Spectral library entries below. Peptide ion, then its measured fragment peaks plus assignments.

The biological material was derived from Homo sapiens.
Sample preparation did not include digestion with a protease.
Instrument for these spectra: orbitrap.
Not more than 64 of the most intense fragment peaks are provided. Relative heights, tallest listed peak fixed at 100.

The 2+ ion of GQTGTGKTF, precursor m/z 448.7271
<110.071, 24>
<120.081, 28> F immonium
<124.039, 4>
<129.066, 24>
<129.102, 100>
<130.086, 7>
<136.076, 18>
<141.066, 17>
<143.118, 40>
<147.113, 8>
<149.023, 6>
<152.034, 18>
<159.076, 21>
<166.086, 22> y1
<167.118, 4>
<169.061, 44> b2-NH3
<171.113, 10>
<185.092, 5>
<186.087, 39> b2
<186.124, 44>
<201.087, 5>
<209.103, 9>
<224.103, 5>
<225.134, 5>
<230.114, 7>
<261.155, 10>
<265.130, 7>
<267.134, 12> y2
<269.161, 7> TGK-H2O internal
<287.172, 12> TGK internal
<299.135, 6>
<315.177, 5>
<326.182, 12>
<344.193, 6> GTGK internal
<363.022, 5>
<383.204, 7>
<388.219, 5> TGKT internal
<395.167, 5>
<395.228, 6> y3
<427.230, 9>
<445.241, 14>
<452.251, 10> y4
<487.335, 16>
<510.268, 5>
<528.278, 5>
<546.288, 11>
<553.299, 6> y5
<568.320, 7>
<585.287, 5>
<592.307, 11> y6-H2O
<610.320, 10> y6
<615.430, 12>
<633.283, 5>
<686.432, 5>
<693.356, 5> y7-H2O
<711.367, 9> y7
<719.050, 5>
<721.043, 12>
<723.044, 12>
<743.488, 13>
<814.526, 22>
<1044.581, 5>
<1071.627, 9>
<1172.676, 7>
Chance of being right: 0.99

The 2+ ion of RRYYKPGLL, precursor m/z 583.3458
<110.071, 2>
<112.087, 1> R-NH3 immonium
<120.081, 2>
<129.102, 5>
<132.102, 1> y1
<136.076, 5> Y immonium
<155.082, 8>
<166.086, 1>
<203.080, 1>
<240.171, 2>
<245.186, 2> y2
<254.162, 1>
<268.166, 6> PGL internal
<271.188, 1>
<286.176, 2>
<296.183, 1> b2-NH3
<313.210, 1> b2
<343.208, 1>
<375.706, 1> b5-NH3++
<399.260, 8> y4
<432.746, 1> b6++
<452.743, 2> b7-NH3++
<474.278, 2>
<482.790, 1>
<574.341, 1> precursor-H2O++
<594.313, 2>
<597.314, 1>
<611.336, 1>
<622.309, 5> b4-NH3
<639.336, 8> b4
<656.363, 5>
<708.384, 2>
<725.410, 2>
<733.378, 3>
<750.405, 17> b5-NH3
<767.432, 16> b5
<807.426, 1>
<818.468, 3>
<821.417, 1>
<847.461, 2> b6-NH3
<892.517, 1>
<893.511, 3> a7
<904.480, 2> b7-NH3
<920.505, 2>
<921.508, 7> b7
<939.515, 7>
<972.539, 2>
<989.568, 16>
<993.552, 1>
<1006.594, 24>
<1017.562, 5> b8-NH3
<1034.574, 12>
<1052.600, 47>
<1106.635, 3>
<1119.678, 2>
<1123.664, 5>
<1130.631, 1>
<1148.658, 21>
<1165.684, 100> precursor
<1179.585, 2>
Chance of being right: 0.99

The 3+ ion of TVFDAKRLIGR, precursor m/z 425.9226
<110.071, 3>
<111.044, 1>
<112.087, 2> R-NH3 immonium
<120.081, 13> F immonium
<123.117, 1>
<128.107, 4>
<132.102, 2>
<133.086, 2>
<136.076, 3>
<155.118, 2>
<157.133, 1>
<173.128, 47> a2
<175.119, 5> y1
<184.073, 25>
<201.123, 6> b2
<203.139, 1>
<215.114, 1> y2-NH3
<225.134, 1>
<229.164, 2>
<232.141, 2> y2
<235.108, 2> FD-CO internal
<239.212, 3>
<254.653, 2>
<257.197, 9>
<263.103, 2> FD internal
<268.651, 1>
<345.224, 2> y3
<371.756, 1> y6++
<408.757, 1>
<423.210, 4>
<458.309, 6> y4
<508.299, 2>
<529.318, 1> y9-H2O++
<536.294, 5>
<597.383, 6> y5-NH3
<621.383, 2>
<649.377, 3>
<657.443, 1>
<720.415, 1>
<725.476, 6> y6-NH3
<796.515, 13> y7-NH3
<813.541, 55> y7
<851.355, 3>
<851.424, 4>
<901.524, 2>
<911.540, 9> y8-NH3
<919.540, 3>
<928.568, 18> y8
<996.608, 2>
<1058.609, 13> y9-NH3
<1075.636, 100> y9
<1174.704, 10> y10
<1179.358, 1>
Chance of being right: 0.99